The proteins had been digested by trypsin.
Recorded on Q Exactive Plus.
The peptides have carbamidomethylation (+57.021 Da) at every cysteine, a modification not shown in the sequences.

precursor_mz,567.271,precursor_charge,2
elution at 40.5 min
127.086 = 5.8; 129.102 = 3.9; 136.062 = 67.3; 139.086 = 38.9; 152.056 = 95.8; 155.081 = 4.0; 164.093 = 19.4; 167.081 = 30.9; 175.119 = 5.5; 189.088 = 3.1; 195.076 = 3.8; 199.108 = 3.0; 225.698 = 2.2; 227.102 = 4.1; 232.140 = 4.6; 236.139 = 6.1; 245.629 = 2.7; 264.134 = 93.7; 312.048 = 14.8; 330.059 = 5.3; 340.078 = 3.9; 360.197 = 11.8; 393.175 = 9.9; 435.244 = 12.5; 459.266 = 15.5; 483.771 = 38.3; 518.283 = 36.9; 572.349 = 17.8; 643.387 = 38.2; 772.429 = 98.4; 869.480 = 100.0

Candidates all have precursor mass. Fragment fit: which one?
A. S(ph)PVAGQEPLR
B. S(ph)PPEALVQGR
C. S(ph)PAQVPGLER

Option B. Matched ions (b and y): 4 for A, 10 for B and 4 for C.

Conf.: 0.99
Identified fragments:
167.081: b2-H3PO4
175.119: y1
199.108: internal PE-CO
227.102: internal PE
232.140: y2
264.134: b3-H3PO4
360.197: y3
393.175: b4-H3PO4
435.244: y8++
459.266: y4
483.771: y9++
518.283: p-H3PO4++
572.349: y5
643.387: y6
772.429: y7
869.480: y8